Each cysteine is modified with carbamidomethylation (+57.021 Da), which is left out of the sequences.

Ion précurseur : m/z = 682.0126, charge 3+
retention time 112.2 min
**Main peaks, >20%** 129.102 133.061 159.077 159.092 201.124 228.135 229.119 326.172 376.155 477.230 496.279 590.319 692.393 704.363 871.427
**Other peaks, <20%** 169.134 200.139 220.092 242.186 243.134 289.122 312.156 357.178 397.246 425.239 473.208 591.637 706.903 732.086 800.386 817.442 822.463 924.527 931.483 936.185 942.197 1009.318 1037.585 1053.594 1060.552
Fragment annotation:
133.061 y1
220.092 y2
477.230 y4
590.319 y5
704.363 y6
817.442 y7
931.483 y8
229.119 b2
376.155 b3
473.208 b4
800.386 b7
871.427 b8
312.156 b3-CH4SO
201.124 a2
200.139 int(NL-CO)
228.135 int(NL)
242.186 int(LK)
243.134 int(LE)
326.172 int(PLD)
357.178 int(LEN)
425.239 int(PLDV)
496.279 int(PLDVA)
Candidate: DIM(ox)PLDVALENLNLKESN
Estimated confidence: 99%
Mass error: -1.7 ppm; Bond coverage: 12 of 17; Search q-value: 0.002; Order not fixed by the main ion series: D1-I2, L5-V7, L9-E10, K15-E16

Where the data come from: Digest: Asp-N. Precursors were fragmented using HCD; instrument: Orbitrap Exploris 480.